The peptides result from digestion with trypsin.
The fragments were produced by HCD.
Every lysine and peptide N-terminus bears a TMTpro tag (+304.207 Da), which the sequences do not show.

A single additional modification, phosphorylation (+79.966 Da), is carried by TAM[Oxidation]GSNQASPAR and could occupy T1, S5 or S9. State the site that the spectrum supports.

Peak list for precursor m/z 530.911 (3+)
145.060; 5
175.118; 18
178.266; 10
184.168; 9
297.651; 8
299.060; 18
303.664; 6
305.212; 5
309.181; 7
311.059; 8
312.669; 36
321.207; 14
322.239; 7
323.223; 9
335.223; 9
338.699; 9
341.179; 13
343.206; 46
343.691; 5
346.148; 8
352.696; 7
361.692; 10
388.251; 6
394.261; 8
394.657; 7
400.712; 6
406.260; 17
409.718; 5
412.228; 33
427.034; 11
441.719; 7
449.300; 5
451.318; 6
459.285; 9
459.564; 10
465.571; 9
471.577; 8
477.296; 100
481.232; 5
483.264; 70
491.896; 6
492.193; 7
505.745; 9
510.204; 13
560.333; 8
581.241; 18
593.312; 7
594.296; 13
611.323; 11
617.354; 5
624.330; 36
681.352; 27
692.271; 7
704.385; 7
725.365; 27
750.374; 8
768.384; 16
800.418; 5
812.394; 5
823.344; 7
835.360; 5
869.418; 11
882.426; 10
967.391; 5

On the basis of y4 at 510.204, y5 at 581.241 and b5 at 768.384, the site that fits is S9, not S5. Placement on S9 fits b2 at 477.296, b3 at 624.330 and b4 at 681.352; placement on T1 does not. The modification lies on S9, hence TAM[Oxidation]GSNQAS[Phospho]PAR.

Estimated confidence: confident
Identified fragments:
b2 477.296
y5-H3PO4 483.264
y3 343.206
b3 624.330
y4-H3PO4 412.228
b4 681.352
y7-H3PO4 725.365
y1 175.118
y5 581.241
b1 406.260
b5 768.384
y4 510.204
y6-H3PO4 611.323
y9-H3PO4 869.418
b6 882.426
b2-H2O 459.285
y6-H2O++ 346.148
b3-CH4SO 560.333
b5-H2O 750.374
y7 823.344
b5-CH4SO 704.385
y4-H2O 492.193
y6-NH3 692.271
y8-H3PO4 812.394
cleaved tag 305.212
b4-CH4SO 617.354
a2 449.300
internal GS 145.060
y9 967.391